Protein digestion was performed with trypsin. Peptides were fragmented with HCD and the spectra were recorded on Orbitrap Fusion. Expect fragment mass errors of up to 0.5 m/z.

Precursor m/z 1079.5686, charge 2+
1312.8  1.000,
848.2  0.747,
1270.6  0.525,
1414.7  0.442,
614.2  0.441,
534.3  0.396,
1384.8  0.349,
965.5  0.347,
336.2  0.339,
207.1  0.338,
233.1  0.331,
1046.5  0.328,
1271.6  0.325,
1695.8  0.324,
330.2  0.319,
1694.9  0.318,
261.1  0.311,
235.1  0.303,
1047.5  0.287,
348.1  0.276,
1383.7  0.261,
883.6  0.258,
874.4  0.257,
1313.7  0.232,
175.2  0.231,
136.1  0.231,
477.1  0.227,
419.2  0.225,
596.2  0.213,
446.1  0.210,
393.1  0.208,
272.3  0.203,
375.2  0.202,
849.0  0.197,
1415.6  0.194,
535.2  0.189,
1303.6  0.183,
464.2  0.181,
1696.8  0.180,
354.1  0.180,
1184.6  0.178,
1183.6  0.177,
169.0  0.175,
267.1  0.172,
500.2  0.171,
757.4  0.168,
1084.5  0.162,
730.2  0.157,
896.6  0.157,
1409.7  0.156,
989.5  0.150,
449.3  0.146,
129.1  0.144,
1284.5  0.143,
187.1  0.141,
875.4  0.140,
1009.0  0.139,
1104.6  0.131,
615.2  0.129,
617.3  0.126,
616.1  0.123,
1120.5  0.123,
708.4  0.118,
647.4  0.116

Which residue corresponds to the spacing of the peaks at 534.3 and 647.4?
A difference of 113.1 is observed; it matches leucine or isoleucine (L/I), residue mass 113.1.

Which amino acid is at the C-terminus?
It is arginine (R).

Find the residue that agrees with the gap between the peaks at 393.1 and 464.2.
gap=71.1; residue=alanine (A); residue mass=71.0

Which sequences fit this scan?
AASYAPTLISHGDQVLPYVR (high)

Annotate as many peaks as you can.
136.1  immonium Y
175.2  y1
375.2  b4-H2O
393.1  b4
419.2  y3-H2O
446.1  b5-H2O
464.2  b5
534.3  y4
535.2  y4 M+1
647.4  y5
757.4  b8-H2O
848.2  y15++
874.4  y7
875.4  y7 M+1
883.6  y16++
965.5  y17++
989.5  y8
1009.0  y18++
1046.5  y9
1084.5  a11
1183.6  y10
1270.6  y11
1271.6  y11 M+1
1284.5  b13
1383.7  y12
1694.9  y15
1695.8  y15 M+1

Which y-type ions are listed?
y1, y4, y5, y7, y8, y9, y10, y11, y12, y15, y16, y17 and y18.

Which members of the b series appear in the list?
b4, b5 and b13.